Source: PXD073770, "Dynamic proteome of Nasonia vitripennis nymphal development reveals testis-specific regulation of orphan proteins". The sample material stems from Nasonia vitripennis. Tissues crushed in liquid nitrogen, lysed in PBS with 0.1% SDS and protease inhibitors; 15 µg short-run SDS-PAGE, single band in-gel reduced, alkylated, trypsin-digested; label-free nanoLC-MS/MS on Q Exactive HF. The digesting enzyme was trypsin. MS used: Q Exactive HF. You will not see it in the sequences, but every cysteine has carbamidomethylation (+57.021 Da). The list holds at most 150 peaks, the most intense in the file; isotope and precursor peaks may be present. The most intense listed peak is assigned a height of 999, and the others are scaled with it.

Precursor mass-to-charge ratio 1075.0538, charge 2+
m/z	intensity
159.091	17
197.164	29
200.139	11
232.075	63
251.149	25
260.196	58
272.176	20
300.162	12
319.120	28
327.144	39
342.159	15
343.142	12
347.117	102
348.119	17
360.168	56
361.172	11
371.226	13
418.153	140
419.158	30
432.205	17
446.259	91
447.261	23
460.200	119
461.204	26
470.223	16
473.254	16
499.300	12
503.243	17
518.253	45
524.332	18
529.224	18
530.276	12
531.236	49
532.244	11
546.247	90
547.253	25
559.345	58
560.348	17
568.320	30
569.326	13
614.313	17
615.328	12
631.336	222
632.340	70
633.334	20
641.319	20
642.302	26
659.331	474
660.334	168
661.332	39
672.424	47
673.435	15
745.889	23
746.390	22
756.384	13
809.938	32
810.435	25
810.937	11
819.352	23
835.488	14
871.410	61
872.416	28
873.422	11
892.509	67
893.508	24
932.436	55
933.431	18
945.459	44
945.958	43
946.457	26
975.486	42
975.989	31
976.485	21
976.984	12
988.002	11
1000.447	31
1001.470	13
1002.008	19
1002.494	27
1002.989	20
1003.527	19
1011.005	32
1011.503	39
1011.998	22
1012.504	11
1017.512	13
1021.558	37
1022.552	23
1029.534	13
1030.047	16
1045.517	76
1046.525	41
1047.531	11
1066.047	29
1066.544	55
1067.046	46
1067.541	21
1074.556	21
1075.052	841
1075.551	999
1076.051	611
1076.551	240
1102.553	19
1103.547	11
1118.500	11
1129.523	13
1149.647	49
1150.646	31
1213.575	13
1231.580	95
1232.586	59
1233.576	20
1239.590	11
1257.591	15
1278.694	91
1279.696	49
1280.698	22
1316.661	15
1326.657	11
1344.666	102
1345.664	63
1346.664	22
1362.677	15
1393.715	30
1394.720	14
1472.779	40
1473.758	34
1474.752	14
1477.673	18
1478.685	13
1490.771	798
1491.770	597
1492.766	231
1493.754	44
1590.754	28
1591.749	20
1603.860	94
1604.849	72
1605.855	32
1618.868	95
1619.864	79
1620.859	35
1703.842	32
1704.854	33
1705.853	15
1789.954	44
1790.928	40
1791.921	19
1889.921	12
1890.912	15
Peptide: KACWIPDEKEGYLLGEIK
Assignment confidence: firm
Other candidates: nothing close
Modifications: only the fixed ones
Error: +0.2 ppm
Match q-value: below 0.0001
Residues whose order the peaks leave open: G15-E16
Peak annotations: 159.091 is imm(W) | 200.139 is b2 | 232.075 is int(AC) | 260.196 is y2 | 319.120 is int(CW-CO) | 342.159 is b3-H2O | 343.142 is b3-NH3 | 347.117 is int(CW) | 348.119 is int(CW) 13C | 360.168 is b3 | 361.172 is b3 13C | 371.226 is y3-H2O | 418.153 is int(ACW) | 419.158 is int(ACW) 13C | 446.259 is y4 | 447.261 is int(GYLL) | 460.200 is int(CWI) | 461.204 is int(CWI) 13C | 470.223 is int(PDEK) | 518.253 is a4 | 529.224 is b4-NH3 | 531.236 is int(ACWI) | 532.244 is int(ACWI) 13C | 546.247 is b4 | 547.253 is b4 13C | 559.345 is y5 | 560.348 is y5 13C | 631.336 is y11-NH3++ | 641.319 is b5-H2O | 642.302 is b5-NH3 | 659.331 is b5 | 660.334 is b5 13C | 661.332 is b5 13C2 | 672.424 is y6 | 745.889 is y13++ | 746.390 is y13++ 13C | 756.384 is b6 | 835.488 is y7 | 871.410 is b7 | 872.416 is b7 13C | 873.422 is b7 13C2 | 892.509 is y8 | 893.508 is y8 13C | 945.459 is b16++ | 945.958 is b16++ 13C | 946.457 is b16++ 13C2 | 975.486 is y16++ | 975.989 is y16++ 13C | 976.485 is y16++ 13C2 | 976.984 is y16++ 13C3 | 1000.447 is b8 | 1002.008 is b17++ | 1002.494 is y17-NH3++ | 1002.989 is y17-NH3++ 13C | 1011.005 is y17++ | 1011.503 is y17++ 13C | 1011.998 is y17++ 13C2 | 1012.504 is y17++ 13C3 | 1021.558 is y9 | 1066.047 is p-H2O++ | 1066.544 is p-NH3++ | 1067.046 is p-NH3++ 13C | 1067.541 is p-NH3++ 13C2 | 1075.052 is p++ | 1075.551 is p++ 13C | 1076.051 is p++ 13C2 | 1076.551 is p++ 13C3 | 1149.647 is y10 | 1150.646 is y10 13C | 1239.590 is b10-H2O | 1257.591 is b10 | 1278.694 is y11 | 1279.696 is y11 13C | 1280.698 is y11 13C2 | 1393.715 is y12 | 1394.720 is y12 13C | 1473.758 is y13-NH3 | 1474.752 is y13-NH3 13C | 1477.673 is b12 | 1478.685 is b12 13C | 1490.771 is y13 | 1491.770 is y13 13C | 1492.766 is y13 13C2 | 1590.754 is b13 | 1591.749 is b13 13C | 1603.860 is y14 | 1703.842 is b14 | 1704.854 is b14 13C | 1705.853 is b14 13C2 | 1789.954 is y15 | 1889.921 is b16 | 1890.912 is b16 13C